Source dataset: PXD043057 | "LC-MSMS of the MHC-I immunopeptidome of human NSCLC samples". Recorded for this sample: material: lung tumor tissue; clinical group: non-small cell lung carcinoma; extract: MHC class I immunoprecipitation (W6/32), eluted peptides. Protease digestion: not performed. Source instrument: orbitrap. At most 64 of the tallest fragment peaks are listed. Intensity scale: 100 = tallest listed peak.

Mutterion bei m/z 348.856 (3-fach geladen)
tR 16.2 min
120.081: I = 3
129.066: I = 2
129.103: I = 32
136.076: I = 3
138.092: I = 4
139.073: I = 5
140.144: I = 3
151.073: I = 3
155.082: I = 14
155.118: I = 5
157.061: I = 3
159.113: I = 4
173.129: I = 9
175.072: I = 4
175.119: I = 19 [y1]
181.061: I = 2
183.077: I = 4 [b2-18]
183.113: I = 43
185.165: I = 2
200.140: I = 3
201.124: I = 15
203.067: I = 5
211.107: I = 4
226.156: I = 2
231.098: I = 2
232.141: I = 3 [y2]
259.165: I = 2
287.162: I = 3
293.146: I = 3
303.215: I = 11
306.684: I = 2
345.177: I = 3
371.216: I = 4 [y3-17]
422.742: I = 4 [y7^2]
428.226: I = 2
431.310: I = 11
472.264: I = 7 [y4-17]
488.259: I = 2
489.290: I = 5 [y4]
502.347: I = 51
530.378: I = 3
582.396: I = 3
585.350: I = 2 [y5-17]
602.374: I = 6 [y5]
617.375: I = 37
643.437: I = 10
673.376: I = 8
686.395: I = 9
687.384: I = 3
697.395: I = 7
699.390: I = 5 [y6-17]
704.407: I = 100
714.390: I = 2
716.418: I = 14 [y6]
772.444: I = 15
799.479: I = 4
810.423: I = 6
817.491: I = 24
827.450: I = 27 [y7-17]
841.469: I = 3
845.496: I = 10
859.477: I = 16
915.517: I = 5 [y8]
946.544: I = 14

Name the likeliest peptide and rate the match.
EAQNLTRGR
Confidence in the match: confident
Other contenders: none close